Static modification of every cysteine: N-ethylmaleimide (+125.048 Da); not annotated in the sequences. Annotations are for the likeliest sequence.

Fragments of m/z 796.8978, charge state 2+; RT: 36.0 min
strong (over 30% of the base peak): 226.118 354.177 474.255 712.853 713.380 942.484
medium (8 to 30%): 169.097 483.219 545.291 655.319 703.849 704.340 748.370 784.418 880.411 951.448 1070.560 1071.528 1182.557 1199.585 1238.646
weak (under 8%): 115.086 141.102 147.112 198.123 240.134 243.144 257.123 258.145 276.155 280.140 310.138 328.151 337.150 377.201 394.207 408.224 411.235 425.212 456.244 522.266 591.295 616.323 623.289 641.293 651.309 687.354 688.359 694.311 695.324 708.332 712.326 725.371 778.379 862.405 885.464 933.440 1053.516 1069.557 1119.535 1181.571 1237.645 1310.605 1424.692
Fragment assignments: a2 141.102, y1 147.112, b2 169.097, int. PQ-CO 198.123, int. PQ 226.118, int. APA 240.134, int. QQ 257.123, y2-H2O 258.145, y2 276.155, int. PTE-H2O 310.138, int. PTE 328.151, int. PQQ 354.177, y3 377.201, b4 394.207, int. APQQ 425.212, y4-H2O 456.244, y4 474.255, int. PQQE 483.219, b5 522.266, y5 545.291, y12-H2O++ 591.295, y6 616.323, b6 651.309, y13-H2O++ 655.319, y14-H2O++ 703.849, y14-NH3++ 704.340, b7 708.332, y14++ 712.853, y7 713.380, y15++ 748.370, y8 784.418, b9-H2O 862.405, b9 880.411, y9 885.464, y10 942.484, y11-H2O 1053.516, y11 1071.528, b12 1119.535, y12-H2O 1181.571, y12-NH3 1182.557, y12 1199.585, y13-NH3 1310.605, y14 1424.692
Proposed sequence: PAPQQEGTAPAAPTEK 0.99
Modifications: none
Calculated mass: 1591.7842 Da
Precursor mass error: -2.0 ppm
Bonds covered: 14 of 15
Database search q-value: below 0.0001
From protein: Plasma membrane ATPase (FGENESH: predicted gene_4.96, A0A0K3C9M6)
Precursor neutral mass: 1591.781 Da
Residues the ladder does not order: P3-Q4

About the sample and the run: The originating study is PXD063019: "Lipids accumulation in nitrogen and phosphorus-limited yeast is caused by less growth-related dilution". Organisms in this study: Yarrowia lipolytica and Rhodotorula toruloides. Experimental condition: strain: IFO0880; material: cells; method: label-free data-dependent acquisition, Orbitrap Fusion Lumos. Enzyme used for proteolysis: trypsin. Fragmentation mode: HCD.